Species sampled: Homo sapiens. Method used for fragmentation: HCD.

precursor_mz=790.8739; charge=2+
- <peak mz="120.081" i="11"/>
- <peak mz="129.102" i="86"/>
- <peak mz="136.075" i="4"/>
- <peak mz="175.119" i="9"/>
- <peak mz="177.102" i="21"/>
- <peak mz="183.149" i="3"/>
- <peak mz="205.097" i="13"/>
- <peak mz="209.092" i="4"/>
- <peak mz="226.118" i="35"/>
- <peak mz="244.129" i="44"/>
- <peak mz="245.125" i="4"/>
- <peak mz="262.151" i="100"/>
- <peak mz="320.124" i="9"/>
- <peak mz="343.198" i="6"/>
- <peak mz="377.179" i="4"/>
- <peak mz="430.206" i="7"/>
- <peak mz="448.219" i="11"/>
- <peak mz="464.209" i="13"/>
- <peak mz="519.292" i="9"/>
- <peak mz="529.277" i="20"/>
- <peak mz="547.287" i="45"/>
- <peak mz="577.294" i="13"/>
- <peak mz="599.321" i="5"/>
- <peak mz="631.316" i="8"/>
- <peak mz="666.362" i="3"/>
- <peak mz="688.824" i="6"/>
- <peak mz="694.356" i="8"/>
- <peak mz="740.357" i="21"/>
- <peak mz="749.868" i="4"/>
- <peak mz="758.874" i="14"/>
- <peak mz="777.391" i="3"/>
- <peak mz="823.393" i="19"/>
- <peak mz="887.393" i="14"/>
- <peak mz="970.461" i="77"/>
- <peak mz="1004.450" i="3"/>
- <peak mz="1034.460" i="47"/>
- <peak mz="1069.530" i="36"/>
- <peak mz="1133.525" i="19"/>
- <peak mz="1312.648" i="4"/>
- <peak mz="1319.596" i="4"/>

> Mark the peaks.
m/z 175.119: y1
m/z 262.151: y2
m/z 377.179: y3
m/z 464.209: y4
m/z 577.294: y5
m/z 740.357: y6
m/z 887.393: y7
m/z 1034.460: y8
m/z 1133.525: y9
m/z 631.316: y10^2
m/z 688.824: y11^2
m/z 205.097: b2
m/z 320.124: b3
m/z 448.219: b4
m/z 547.287: b5
m/z 694.356: b6
m/z 1004.450: b8
m/z 1319.596: b11
m/z 245.125: y2-NH3
m/z 823.393: y7-CH4SO
m/z 970.461: y8-CH4SO
m/z 1069.530: y9-CH4SO
m/z 1312.648: y11-CH4SO
m/z 430.206: b4-H2O
m/z 529.277: b5-H2O
m/z 777.391: b7-CH4SO
m/z 177.102: a2
m/z 519.292: a5
m/z 666.362: a6
m/z 758.874: precursor-CH4SO^2
m/z 244.129: internal-DK
m/z 343.198: internal-DKV
m/z 120.081: immonium F
m/z 136.075: immonium Y

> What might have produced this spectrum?
GFDKVFM[Oxidation]YLSDSR
Match probability: 0.99

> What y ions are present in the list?
y1, y2, y3, y4, y5, y6, y7, y8, y9, y10 and y11.

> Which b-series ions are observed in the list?
b2, b3, b4, b5, b6, b8 and b11.

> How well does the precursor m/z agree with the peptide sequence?
The error is -0.5 ppm relative to the theoretical m/z of 790.8743.

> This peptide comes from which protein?
Uromodulin (UMOD, P07911), residues 353 to 365.